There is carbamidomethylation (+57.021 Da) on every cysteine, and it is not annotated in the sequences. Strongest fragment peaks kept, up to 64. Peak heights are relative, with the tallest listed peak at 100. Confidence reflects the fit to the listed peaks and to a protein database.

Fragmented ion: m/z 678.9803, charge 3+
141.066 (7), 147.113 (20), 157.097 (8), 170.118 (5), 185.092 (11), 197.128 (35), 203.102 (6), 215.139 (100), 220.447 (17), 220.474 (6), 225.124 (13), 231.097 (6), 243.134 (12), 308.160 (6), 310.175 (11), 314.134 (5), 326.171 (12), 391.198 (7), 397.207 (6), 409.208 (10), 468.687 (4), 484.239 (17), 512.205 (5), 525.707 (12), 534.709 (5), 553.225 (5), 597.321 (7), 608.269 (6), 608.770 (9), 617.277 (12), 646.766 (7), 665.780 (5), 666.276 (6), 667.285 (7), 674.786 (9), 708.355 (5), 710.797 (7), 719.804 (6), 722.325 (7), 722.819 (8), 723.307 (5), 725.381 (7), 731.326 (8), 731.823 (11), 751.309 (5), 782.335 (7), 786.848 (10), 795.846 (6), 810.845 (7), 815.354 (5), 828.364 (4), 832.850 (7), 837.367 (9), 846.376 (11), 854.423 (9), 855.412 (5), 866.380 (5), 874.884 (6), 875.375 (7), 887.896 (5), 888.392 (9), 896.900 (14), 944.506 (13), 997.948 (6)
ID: ELTTEIDNNIEQISSYK + a potassium ion in place of a proton (+37.956 Da) (site open) - probable
Assigned peaks: y1 = 147.113 | int(TT-H2O) = 185.092 | int(TT) = 203.102 | a2 = 215.139 | b2-H2O = 225.124 | int(TE) = 231.097 | b2 = 243.134 | y2 = 310.175 | b3-H2O = 326.171 | y3 = 397.207 | y4 = 484.239 | y5 = 597.321 | y11-H2O^2 = 665.780 | y11-NH3^2 = 666.276 | y11^2 = 674.786 | y6-NH3 = 708.355 | y12-H2O^2 = 722.325 | y12-NH3^2 = 722.819 | y6 = 725.381 | y12^2 = 731.326 | y12^2 isotope = 731.823 | y13-H2O^2 = 786.848 | y13^2 = 795.846 | y14-H2O^2 = 837.367 | y14^2 = 846.376 | y7 = 854.423 | y15-H2O^2 = 887.896 | y15-NH3^2 = 888.392 | y15^2 = 896.900

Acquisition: Species of origin: Plasmodium falciparum 3D7. Sample details: material: asexual blood-stage parasites (saponin-isolated); extract: anti-HA immunoprecipitate. Digestion was done with trypsin. Fragmentation was carried out by HCD, with Q Exactive HF as the instrument.